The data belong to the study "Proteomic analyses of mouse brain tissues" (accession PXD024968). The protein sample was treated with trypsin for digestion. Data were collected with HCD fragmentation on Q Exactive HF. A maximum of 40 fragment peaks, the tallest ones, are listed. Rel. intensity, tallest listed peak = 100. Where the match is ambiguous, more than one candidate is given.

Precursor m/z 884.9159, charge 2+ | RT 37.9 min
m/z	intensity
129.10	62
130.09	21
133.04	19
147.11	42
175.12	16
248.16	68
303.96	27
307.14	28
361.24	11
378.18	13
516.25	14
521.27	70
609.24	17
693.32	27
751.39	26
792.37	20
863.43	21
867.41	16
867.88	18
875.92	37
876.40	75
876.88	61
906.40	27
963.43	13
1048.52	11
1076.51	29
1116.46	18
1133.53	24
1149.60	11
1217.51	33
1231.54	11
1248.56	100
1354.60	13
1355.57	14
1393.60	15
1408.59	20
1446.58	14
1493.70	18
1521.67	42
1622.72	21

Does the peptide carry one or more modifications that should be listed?
Yes, the following: carbamidomethylation on C13.

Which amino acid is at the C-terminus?
It is lysine (K).

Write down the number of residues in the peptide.
16 residues long.

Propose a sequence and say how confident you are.
GSSQREFNGLGDC(cam)LTK 99%

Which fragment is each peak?
129.10 y1-18; 130.09 y1-17; 133.04 imm(C(cam)); 147.11 y1; 248.16 y2; 361.24 y3; 516.25 b5; 521.27 y4; 693.32 y6; 792.37 b7; 863.43 y8; 875.92 precursor-18^2; 876.40 precursor-17^2; 906.40 b8; 963.43 b9; 1048.52 a10; 1076.51 b10; 1133.53 b11; 1231.54 b12-17; 1248.56 b12; 1408.59 b13; 1521.67 b14; 1622.72 b15
Further peaks fit a co-eluting peptide: QTWHTTC(cam)FVC(cam)AAC(cam)K (2+), giving 307.14 y2; 378.18 y3; 609.24 y5; 1116.46 y9; 1217.51 y10